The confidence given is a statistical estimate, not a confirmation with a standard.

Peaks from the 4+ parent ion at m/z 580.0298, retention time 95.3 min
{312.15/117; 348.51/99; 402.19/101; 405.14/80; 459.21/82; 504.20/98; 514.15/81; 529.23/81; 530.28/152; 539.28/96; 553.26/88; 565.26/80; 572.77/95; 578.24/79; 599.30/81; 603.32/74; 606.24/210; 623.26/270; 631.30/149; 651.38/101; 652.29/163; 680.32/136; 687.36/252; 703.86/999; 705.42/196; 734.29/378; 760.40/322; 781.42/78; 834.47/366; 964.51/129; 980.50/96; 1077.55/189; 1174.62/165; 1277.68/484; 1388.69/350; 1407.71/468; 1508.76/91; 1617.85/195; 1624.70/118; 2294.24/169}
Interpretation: TDLEM(+15.99)QIESLNEELAYM(+15.99)KK, probability 0.60 or anything else, probability 0.40
Annotation:
{312.15/117 = b3-H2O; 348.51/99 = none; 402.19/101 = none; 405.14/80 = none; 459.21/82 = b4; 504.20/98 = none; 514.15/81 = none; 529.23/81 = none; 530.28/152 = none; 539.28/96 = none; 553.26/88 = none; 565.26/80 = none; 572.77/95 = none; 578.24/79 = none; 599.30/81 = none; 603.32/74 = none; 606.24/210 = b5; 623.26/270 = none; 631.30/149 = none; 651.38/101 = none; 652.29/163 = none; 680.32/136 = none; 687.36/252 = none; 703.86/999 = none; 705.42/196 = none; 734.29/378 = b6; 760.40/322 = none; 781.42/78 = none; 834.47/366 = y7-CH4SO; 964.51/129 = none; 980.50/96 = none; 1077.55/189 = none; 1174.62/165 = none; 1277.68/484 = none; 1388.69/350 = none; 1407.71/468 = none; 1508.76/91 = none; 1617.85/195 = none; 1624.70/118 = none; 2294.24/169 = none}

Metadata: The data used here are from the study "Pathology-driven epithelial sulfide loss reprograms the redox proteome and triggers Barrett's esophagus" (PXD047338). Species of origin: Homo sapiens. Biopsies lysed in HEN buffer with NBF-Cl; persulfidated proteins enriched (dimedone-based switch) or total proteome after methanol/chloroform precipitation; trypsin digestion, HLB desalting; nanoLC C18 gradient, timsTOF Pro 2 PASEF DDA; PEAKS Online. The sample: material: esophageal biopsy. Proteins were subjected to digestion with trypsin. MS used: timsTOF Pro 2.